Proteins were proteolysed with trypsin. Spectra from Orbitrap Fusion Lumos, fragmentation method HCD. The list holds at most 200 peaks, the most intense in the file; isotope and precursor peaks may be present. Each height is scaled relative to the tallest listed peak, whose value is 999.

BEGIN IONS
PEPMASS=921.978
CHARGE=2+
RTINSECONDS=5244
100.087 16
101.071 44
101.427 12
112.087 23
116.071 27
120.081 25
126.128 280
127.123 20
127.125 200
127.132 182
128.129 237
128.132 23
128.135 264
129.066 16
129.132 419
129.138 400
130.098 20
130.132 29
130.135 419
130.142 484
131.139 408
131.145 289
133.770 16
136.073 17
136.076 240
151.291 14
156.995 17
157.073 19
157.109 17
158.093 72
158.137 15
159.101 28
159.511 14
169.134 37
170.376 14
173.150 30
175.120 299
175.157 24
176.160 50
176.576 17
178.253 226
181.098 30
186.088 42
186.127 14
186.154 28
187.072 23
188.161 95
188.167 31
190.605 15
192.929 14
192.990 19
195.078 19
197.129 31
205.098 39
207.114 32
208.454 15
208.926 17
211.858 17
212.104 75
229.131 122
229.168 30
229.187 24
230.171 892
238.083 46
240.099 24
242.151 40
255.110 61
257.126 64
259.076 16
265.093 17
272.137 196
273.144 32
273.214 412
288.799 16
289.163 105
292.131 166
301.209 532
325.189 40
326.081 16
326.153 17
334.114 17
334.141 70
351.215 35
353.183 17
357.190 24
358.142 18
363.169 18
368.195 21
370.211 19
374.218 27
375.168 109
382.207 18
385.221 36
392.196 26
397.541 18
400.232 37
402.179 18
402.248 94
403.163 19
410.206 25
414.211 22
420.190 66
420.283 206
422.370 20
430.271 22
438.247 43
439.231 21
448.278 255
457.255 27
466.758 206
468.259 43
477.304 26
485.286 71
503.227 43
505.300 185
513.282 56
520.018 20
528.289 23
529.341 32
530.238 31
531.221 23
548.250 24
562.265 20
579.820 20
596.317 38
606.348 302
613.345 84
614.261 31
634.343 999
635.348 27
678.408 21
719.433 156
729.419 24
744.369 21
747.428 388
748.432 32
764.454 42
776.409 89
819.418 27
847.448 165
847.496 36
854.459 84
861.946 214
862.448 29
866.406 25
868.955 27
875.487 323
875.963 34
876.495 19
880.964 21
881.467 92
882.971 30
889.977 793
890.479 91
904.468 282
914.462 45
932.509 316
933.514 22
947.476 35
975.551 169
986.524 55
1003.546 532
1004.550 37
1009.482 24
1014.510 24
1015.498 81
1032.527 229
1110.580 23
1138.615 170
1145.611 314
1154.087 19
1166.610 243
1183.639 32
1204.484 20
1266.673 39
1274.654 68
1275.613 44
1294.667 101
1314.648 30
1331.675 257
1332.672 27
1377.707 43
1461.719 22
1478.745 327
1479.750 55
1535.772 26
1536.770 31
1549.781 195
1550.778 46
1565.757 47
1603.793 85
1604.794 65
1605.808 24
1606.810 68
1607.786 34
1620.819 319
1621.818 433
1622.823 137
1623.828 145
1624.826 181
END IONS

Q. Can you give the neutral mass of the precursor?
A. 1841.941 Da, found by subtracting 1.00728 from the m/z and multiplying the difference by 2.

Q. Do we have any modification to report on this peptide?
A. Yes, report a TMT 6/10/11-plex tag on the N-terminus and oxidation on M11.

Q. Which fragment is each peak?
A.
y1: 175.120
y2: 289.163
y3: 402.248
b1: 301.209
b2: 448.278
b3: 505.300
b4: 634.343
b5: 747.428
b6: 875.487
b7: 932.509
b8: 1003.546
b9: 1166.610
b10: 1294.667
y1-H2O: 157.109
y1-NH3: 158.093
y2-NH3: 272.137
y3-NH3: 385.221
y4-CH4SO: 485.286
y5-CH4SO: 613.345
y6-CH4SO: 776.409
y7-CH4SO: 847.448
y8-CH4SO: 904.468
y9-CH4SO: 1032.527
y10-CH4SO: 1145.611
y11-CH4SO: 1274.654
y12-CH4SO: 1331.675
y13-CH4SO: 1478.745
b2-H2O: 430.271
b5-H2O: 729.419
b8-NH3: 986.524
b11-CH4SO: 1377.707
b12-H2O: 1536.770
a1: 273.214
a2: 420.283
a3: 477.304
a4: 606.348
a5: 719.433
a6: 847.496
a8: 975.551
a9: 1138.615
a10: 1266.673
p-CH4SO 2+: 889.977
internal QGA: 257.126
internal GAY: 292.131
internal FGE: 334.141
internal AYQ: 363.169
internal IQGA: 370.211
internal QGAY: 420.190
immonium Q: 101.071
immonium R-NH3: 112.087
immonium F: 120.081
immonium Y: 136.076
tag ion: 230.171
reporter: 126.128
reporter: 127.123
reporter: 127.125
reporter: 127.132
reporter: 128.129
reporter: 128.132
reporter: 128.135
reporter: 129.132
reporter: 129.138
reporter: 130.132
reporter: 130.135
reporter: 130.142
reporter: 131.139
reporter: 131.145
b4 M+1: 635.348
b5 M+1: 748.432
b6 M+1: 876.495
p-CH4SO 2+ M+1: 890.479
b7 M+1: 933.514
b8 M+1: 1004.550
y12-CH4SO M+1: 1332.672
y13-CH4SO M+1: 1479.750

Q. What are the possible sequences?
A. {"[+229.1629]-AFGEIQGAYQM[+15.9949]INR": 0.99}

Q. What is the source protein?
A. Phosphatidylglycerol lysyltransferase C-terminal domain-containing protein (Dhaf_2382, B8FTH7), residues 237 to 250.

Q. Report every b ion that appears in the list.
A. b1, b2, b3, b4, b5, b6, b7, b8, b9 and b10.

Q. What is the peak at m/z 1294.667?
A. m/z 1294.667 is due to b10, that is, the first 10 residues (AFGEIQGAYQ), charge 1+.